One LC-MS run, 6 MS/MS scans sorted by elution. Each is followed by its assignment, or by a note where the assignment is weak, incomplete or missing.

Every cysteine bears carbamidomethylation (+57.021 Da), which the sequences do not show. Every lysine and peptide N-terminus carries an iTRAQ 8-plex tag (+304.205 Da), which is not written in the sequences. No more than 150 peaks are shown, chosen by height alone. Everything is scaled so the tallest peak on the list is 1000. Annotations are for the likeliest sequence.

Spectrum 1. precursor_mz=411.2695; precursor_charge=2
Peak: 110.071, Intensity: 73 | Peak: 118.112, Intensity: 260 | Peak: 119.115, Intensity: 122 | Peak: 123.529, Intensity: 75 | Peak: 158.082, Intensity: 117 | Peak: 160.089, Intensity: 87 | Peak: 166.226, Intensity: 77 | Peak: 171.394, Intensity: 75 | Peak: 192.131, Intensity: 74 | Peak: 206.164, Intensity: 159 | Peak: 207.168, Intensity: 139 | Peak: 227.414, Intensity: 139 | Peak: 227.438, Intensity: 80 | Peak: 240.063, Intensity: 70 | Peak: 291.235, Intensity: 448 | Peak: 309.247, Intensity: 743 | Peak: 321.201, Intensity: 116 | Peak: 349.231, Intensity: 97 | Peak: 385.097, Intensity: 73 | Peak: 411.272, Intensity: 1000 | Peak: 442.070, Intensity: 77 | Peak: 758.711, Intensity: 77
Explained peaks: none
Best candidate: none found
Precursor neutral mass: 820.524 Da

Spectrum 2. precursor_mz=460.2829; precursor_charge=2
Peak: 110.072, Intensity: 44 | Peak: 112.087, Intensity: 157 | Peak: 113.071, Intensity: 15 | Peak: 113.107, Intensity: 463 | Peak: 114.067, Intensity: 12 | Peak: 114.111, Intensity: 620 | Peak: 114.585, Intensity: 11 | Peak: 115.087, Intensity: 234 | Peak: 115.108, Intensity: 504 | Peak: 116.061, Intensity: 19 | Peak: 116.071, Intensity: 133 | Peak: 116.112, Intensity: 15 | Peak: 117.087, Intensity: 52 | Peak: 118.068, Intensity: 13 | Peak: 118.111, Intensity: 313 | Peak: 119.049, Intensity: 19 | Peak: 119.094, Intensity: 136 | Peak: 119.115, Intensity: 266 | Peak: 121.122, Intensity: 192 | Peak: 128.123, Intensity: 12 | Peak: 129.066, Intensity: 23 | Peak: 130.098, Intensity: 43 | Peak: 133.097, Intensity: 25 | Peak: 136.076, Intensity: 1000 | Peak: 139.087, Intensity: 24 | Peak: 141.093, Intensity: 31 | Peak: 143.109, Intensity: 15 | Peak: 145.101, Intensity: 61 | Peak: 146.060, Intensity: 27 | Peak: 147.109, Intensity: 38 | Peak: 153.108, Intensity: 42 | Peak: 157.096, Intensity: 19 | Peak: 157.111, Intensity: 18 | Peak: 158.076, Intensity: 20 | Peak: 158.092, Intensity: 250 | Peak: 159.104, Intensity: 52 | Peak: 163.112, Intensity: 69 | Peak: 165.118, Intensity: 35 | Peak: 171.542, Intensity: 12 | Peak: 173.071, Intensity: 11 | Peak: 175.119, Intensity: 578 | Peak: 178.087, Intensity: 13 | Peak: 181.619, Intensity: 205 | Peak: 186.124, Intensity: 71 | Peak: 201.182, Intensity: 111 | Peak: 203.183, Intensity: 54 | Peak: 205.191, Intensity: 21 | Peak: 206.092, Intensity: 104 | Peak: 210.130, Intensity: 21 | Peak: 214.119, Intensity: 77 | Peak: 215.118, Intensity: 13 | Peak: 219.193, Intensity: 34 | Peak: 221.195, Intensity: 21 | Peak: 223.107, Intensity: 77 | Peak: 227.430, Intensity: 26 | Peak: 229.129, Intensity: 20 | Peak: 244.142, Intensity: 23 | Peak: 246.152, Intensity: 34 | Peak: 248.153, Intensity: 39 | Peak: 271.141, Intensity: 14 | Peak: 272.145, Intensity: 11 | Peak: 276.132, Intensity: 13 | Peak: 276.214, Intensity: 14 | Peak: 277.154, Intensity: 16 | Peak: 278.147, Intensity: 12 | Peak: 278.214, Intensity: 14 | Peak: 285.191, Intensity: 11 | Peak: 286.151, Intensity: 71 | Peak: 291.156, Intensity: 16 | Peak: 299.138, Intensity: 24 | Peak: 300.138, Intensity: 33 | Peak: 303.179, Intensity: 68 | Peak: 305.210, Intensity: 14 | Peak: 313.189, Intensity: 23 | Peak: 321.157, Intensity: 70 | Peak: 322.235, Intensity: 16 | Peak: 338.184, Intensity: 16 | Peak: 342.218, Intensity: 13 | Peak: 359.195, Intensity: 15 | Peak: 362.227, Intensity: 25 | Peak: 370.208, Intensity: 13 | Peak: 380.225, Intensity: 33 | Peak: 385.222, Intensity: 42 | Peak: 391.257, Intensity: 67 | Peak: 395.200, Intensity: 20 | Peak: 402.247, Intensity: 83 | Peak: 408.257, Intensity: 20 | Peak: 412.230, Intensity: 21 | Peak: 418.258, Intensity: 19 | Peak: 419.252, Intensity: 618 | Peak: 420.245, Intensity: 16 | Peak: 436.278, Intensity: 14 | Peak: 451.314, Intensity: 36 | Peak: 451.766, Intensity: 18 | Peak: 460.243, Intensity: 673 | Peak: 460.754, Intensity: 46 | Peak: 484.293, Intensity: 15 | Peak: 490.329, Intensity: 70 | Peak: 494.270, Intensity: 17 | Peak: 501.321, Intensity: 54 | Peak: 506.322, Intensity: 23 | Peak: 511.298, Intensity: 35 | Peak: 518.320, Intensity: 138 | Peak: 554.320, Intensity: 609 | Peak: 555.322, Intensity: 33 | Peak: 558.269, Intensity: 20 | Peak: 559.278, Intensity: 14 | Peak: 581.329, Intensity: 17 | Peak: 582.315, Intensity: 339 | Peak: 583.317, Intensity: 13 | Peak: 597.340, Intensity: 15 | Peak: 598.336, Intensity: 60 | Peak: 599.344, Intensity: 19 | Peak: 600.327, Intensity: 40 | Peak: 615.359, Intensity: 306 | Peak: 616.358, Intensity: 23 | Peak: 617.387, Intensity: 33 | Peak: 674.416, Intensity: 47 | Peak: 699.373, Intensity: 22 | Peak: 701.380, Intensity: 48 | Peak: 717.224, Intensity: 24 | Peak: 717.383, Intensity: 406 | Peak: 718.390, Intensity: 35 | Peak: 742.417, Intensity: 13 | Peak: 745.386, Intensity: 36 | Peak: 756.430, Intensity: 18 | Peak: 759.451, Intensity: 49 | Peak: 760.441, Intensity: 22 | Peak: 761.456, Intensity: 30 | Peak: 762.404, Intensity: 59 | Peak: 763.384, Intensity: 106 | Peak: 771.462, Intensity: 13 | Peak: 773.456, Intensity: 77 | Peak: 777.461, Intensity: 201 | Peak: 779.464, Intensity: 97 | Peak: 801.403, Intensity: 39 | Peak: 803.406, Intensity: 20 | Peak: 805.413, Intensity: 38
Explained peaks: none
Best candidate: no reliable match
Precursor neutral mass: 918.551 Da

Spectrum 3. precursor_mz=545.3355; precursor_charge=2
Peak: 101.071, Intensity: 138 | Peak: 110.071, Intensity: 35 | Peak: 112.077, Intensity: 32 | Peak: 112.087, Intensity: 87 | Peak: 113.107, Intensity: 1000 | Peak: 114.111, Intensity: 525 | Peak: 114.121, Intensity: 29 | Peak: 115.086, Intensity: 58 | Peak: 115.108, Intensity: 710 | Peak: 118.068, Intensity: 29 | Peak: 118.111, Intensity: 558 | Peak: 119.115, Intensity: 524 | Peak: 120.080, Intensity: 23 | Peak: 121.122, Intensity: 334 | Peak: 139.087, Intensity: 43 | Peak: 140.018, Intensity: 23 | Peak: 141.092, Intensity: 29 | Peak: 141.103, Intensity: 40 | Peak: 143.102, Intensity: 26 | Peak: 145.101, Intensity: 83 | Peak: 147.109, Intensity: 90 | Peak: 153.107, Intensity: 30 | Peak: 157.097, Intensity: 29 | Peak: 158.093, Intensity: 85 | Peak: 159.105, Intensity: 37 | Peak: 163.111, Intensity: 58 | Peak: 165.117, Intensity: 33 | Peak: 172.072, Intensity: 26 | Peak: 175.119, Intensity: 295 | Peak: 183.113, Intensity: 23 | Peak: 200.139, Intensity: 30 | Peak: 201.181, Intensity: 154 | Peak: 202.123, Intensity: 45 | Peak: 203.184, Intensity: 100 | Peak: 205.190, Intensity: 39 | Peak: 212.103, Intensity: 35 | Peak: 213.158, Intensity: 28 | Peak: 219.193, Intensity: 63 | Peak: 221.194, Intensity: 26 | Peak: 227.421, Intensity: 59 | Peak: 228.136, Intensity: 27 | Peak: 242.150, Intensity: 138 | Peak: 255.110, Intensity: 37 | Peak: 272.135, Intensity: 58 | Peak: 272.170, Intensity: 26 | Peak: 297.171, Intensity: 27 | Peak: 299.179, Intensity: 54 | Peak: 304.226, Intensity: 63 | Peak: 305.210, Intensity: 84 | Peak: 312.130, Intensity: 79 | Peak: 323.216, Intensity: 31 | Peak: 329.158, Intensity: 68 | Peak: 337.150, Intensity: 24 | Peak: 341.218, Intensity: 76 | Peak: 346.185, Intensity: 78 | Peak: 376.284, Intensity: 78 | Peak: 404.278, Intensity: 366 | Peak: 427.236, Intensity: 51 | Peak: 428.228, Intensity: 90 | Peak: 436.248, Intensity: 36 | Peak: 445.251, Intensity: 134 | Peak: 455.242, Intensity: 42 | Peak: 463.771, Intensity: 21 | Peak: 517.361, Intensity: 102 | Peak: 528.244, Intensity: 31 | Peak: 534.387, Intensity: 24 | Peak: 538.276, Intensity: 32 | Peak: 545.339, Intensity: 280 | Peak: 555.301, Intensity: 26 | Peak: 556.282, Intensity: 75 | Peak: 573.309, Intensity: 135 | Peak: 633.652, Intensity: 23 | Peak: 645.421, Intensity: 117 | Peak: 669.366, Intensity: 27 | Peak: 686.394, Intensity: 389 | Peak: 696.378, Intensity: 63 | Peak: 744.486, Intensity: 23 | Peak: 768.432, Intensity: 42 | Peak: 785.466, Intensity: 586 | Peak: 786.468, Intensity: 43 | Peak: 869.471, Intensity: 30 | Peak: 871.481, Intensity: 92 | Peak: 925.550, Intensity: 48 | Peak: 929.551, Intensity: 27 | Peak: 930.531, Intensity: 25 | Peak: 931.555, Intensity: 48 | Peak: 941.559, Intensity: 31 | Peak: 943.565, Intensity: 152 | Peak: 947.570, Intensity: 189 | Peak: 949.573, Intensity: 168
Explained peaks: [(175.119, "y1+"), (346.185, "y3+"), (445.251, "y4+"), (573.309, "y5+"), (686.394, "y6+"), (404.278, "b1+"), (517.361, "b2+"), (645.421, "b3+"), (744.486, "b4+"), (158.093, "y1-NH3+"), (272.135, "y2-NH3+"), (329.158, "y3-NH3+"), (428.228, "y4-NH3+"), (556.282, "y5-NH3+"), (669.366, "y6-NH3+"), (376.284, "a1+"), (545.339, "precursor++"), (341.218, "internal LQV"), (101.071, "Q immonium"), (112.087, "R-NH3 immonium"), (305.210, "tag ion"), (113.107, "reporter"), (114.111, "reporter"), (114.121, "reporter"), (115.108, "reporter"), (118.111, "reporter"), (119.115, "reporter"), (121.122, "reporter")]
Best candidate: VLQVGNR (confidence 65%) / none of these (confidence 35%)
Precursor neutral mass: 1088.656 Da

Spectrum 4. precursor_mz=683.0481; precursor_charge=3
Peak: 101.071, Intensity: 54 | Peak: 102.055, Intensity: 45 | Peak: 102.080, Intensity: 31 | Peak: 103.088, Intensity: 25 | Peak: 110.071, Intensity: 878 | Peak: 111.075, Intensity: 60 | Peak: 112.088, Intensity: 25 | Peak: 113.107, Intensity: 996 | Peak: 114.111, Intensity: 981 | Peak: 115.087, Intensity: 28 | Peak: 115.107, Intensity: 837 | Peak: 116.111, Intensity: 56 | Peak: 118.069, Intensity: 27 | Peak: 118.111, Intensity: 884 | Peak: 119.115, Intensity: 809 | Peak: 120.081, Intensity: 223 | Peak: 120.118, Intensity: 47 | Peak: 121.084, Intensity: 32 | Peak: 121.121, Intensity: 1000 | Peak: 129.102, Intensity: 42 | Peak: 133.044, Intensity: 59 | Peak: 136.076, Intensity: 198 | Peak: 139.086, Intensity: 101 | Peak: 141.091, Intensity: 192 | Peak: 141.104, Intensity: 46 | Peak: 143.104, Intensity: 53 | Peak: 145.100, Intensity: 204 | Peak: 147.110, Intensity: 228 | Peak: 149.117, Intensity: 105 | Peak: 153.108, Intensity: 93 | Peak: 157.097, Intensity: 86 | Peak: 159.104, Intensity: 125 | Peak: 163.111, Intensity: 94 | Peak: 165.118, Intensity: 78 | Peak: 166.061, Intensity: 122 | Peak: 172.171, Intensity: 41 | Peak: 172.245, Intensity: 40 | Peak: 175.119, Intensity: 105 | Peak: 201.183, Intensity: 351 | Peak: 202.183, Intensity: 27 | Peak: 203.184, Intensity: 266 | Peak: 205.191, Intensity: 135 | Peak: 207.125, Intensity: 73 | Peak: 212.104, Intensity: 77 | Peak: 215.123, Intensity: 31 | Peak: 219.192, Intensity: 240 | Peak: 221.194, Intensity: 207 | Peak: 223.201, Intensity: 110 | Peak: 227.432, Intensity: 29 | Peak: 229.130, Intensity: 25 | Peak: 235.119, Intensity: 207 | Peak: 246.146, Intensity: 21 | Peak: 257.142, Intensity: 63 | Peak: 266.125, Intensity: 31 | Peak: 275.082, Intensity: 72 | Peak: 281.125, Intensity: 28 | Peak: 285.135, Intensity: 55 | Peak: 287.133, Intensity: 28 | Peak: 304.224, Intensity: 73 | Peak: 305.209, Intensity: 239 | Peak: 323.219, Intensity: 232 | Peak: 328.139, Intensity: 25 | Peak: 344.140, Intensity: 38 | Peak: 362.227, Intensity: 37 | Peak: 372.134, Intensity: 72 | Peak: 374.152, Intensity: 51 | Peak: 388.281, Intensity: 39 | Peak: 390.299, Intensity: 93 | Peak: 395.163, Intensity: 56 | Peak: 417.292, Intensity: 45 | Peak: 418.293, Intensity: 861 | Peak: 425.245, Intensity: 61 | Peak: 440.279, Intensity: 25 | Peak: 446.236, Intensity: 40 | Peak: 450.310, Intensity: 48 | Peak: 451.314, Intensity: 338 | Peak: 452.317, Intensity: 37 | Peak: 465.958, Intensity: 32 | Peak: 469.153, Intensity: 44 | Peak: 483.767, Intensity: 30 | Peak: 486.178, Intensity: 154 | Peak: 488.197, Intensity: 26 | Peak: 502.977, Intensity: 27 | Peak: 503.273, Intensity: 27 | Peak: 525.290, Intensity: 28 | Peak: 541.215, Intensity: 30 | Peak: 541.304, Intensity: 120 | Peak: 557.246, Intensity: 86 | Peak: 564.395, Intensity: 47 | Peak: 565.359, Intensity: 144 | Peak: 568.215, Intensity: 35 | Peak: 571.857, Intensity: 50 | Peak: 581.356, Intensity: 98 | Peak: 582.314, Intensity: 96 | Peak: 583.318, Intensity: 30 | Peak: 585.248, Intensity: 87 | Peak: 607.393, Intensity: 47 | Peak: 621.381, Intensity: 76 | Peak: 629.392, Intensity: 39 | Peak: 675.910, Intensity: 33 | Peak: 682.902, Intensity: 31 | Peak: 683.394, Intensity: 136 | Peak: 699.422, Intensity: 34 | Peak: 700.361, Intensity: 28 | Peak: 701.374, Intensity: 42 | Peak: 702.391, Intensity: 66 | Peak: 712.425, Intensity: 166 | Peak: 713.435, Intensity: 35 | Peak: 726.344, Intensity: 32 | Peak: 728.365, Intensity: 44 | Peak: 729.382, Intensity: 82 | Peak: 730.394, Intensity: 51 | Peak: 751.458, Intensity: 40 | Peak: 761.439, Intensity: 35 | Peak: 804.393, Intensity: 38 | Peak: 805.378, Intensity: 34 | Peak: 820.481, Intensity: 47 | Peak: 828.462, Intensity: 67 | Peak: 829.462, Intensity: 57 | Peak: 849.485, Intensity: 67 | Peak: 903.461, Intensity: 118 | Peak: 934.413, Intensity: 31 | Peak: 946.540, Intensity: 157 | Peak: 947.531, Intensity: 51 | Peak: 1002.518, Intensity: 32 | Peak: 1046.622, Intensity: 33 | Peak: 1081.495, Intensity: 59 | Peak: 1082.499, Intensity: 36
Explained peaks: [(451.314, "y1+"), (565.359, "y2+"), (712.425, "y3+"), (849.485, "y4+"), (425.245, "y4++"), (946.540, "y5+"), (418.293, "b1+"), (629.392, "b3+"), (903.461, "b5+"), (1002.518, "b6+"), (701.374, "y9-NH3++"), (390.299, "a1+"), (372.134, "internal PNC"), (486.178, "internal PNCN"), (110.071, "H immonium"), (133.044, "C(cam) immonium"), (305.209, "tag ion"), (113.107, "reporter"), (114.111, "reporter"), (115.107, "reporter"), (116.111, "reporter"), (118.111, "reporter"), (119.115, "reporter"), (120.118, "reporter"), (121.121, "reporter"), (111.075, "H immonium 13C"), (452.317, "y1+ 13C")]
Best candidate: IPNCNVVPHFNK (confidence 98%)
Calculated monoisotopic mass: 2046.1294 Da; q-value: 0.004; Precursor neutral mass: 2046.122 Da

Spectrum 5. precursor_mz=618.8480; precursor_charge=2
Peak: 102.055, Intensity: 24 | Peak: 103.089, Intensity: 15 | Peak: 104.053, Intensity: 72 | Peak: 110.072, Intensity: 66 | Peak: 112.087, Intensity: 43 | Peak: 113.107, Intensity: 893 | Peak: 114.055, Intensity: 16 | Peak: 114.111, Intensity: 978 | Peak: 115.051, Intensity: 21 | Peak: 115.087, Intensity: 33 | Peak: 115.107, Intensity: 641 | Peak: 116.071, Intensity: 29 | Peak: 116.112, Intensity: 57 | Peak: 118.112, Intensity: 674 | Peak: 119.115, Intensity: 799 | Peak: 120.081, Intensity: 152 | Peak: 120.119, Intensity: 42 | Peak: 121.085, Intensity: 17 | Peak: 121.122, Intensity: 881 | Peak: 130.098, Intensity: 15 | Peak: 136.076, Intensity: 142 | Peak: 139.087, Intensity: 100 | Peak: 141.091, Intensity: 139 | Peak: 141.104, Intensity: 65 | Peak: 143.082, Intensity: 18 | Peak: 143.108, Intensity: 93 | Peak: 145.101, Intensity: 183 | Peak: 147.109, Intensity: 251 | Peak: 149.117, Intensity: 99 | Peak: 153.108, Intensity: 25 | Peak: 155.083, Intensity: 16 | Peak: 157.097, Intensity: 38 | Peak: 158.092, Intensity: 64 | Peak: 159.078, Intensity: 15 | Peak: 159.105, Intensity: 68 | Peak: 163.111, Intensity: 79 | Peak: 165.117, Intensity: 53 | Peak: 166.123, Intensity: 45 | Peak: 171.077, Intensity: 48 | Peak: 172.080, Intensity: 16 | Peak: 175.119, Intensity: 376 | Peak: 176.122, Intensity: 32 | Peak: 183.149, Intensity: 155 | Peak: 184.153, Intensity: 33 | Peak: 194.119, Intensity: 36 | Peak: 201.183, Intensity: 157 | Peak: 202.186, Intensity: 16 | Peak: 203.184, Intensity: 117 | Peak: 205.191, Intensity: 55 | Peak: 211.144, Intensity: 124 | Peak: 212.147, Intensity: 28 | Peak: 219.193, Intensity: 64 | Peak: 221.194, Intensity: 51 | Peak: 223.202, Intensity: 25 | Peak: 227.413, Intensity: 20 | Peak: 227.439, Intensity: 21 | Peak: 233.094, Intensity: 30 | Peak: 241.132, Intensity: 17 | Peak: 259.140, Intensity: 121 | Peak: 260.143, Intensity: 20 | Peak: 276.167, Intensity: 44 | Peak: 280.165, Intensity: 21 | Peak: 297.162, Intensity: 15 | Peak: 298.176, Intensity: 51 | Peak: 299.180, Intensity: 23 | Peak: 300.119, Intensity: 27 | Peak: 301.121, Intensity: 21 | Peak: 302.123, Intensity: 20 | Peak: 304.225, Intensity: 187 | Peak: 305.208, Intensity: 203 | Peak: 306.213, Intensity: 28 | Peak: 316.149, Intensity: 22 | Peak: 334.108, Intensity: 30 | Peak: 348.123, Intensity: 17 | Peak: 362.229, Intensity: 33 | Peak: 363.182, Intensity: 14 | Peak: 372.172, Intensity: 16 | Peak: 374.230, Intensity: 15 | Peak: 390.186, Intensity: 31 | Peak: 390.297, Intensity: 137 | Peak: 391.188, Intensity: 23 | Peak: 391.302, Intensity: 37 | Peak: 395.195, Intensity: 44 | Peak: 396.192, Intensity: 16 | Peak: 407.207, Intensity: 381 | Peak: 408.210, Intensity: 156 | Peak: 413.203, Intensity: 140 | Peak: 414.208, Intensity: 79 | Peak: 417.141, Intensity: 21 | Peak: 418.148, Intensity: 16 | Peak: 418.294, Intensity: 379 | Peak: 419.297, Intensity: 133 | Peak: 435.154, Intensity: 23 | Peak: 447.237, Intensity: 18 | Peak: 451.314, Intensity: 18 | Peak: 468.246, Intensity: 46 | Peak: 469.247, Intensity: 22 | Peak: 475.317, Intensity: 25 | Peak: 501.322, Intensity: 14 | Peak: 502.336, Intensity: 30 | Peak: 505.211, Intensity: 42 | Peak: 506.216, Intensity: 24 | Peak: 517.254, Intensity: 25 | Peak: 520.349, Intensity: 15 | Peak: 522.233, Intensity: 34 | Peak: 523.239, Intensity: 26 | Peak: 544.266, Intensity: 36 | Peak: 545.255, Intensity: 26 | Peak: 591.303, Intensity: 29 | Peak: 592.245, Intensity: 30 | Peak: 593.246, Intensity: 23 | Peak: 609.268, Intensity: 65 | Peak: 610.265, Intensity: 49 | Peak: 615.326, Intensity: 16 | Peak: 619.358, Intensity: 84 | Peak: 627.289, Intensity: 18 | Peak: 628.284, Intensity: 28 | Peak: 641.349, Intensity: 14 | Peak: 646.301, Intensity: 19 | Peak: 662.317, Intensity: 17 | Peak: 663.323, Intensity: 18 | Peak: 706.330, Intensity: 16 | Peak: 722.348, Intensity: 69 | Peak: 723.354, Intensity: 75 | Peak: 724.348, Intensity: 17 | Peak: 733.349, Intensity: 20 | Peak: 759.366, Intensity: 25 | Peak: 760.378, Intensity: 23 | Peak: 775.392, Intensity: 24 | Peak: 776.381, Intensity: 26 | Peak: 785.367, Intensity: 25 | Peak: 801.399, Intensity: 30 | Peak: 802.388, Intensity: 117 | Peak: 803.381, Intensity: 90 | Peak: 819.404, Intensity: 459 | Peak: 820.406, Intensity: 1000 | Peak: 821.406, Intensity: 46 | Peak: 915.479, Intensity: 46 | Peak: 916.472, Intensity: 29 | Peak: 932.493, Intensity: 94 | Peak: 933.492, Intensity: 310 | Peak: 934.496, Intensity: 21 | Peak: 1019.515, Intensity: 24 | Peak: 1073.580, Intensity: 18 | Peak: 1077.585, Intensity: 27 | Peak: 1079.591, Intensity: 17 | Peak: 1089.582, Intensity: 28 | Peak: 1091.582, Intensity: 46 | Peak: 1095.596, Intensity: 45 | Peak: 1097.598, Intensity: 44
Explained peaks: [(175.119, "y1+"), (276.167, "y2+"), (407.207, "y3+"), (522.233, "y4+"), (609.268, "y5+"), (722.348, "y6+"), (819.404, "y7+"), (418.294, "b1+"), (158.092, "y1-NH3+"), (259.140, "y2-NH3+"), (390.186, "y3-NH3+"), (505.211, "y4-NH3+"), (592.245, "y5-NH3+"), (801.399, "y7-H2O+"), (390.297, "a1+"), (280.165, "internal PLS-H2O"), (298.176, "internal PLS"), (316.149, "internal LSD"), (334.108, "internal SDM"), (348.123, "internal DMT"), (413.203, "internal PLSD"), (435.154, "internal SDMT"), (104.053, "M immonium"), (112.087, "R-NH3 immonium"), (113.107, "reporter"), (114.111, "reporter"), (115.107, "reporter"), (116.112, "reporter"), (118.112, "reporter"), (119.115, "reporter"), (120.119, "reporter"), (121.122, "reporter"), (176.122, "y1+ 13C"), (260.143, "y2-NH3+ 13C"), (299.180, "internal PLS 13C"), (391.302, "a1+ 13C"), (408.210, "y3+ 13C"), (414.208, "internal PLSD 13C"), (419.297, "b1+ 13C"), (506.216, "y4-NH3+ 13C"), (593.246, "y5-NH3+ 13C")]
Best candidate: IPLSDMTR (confidence 98%)
Calculated monoisotopic mass: 1235.6851 Da; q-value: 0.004; Precursor neutral mass: 1235.681 Da

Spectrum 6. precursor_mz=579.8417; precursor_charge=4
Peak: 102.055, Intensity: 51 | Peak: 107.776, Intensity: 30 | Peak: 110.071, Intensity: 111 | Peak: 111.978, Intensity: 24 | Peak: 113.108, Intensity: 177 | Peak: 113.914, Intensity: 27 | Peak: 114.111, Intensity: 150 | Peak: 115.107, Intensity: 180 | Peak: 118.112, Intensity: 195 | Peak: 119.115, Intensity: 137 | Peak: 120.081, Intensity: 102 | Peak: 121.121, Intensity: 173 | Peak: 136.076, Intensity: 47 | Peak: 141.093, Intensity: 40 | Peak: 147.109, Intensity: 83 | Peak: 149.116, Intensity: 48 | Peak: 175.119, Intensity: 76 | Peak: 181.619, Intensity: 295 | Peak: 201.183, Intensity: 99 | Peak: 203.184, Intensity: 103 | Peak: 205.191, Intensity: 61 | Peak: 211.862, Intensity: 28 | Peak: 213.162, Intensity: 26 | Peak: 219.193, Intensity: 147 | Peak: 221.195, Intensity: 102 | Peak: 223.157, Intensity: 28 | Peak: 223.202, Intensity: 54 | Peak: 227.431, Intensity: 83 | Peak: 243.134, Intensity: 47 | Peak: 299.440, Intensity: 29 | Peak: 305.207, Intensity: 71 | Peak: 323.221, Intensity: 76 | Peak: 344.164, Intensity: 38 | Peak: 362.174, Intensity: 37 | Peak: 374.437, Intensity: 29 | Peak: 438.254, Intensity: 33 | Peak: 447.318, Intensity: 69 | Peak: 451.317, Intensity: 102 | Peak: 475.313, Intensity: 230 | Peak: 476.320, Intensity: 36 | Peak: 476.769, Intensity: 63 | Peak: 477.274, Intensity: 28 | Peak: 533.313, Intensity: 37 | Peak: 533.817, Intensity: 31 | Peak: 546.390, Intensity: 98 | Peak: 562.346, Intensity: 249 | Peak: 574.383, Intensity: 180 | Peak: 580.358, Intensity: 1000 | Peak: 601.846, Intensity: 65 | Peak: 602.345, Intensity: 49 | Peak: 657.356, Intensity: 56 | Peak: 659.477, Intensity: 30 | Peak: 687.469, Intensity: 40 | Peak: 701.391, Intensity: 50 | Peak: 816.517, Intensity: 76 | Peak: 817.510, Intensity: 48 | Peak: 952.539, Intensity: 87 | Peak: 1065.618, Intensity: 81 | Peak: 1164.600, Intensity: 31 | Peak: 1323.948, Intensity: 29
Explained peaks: none
Best candidate: unidentified
Precursor neutral mass: 2315.338 Da

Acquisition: Taxonomy: Capra hircus. Experimental condition: strain: Anhui white goat; material: ovary; itraq mix: prepubertal and pubertal ovaries. Proteins were digested with trypsin. The spectra were recorded on Q Exactive HF.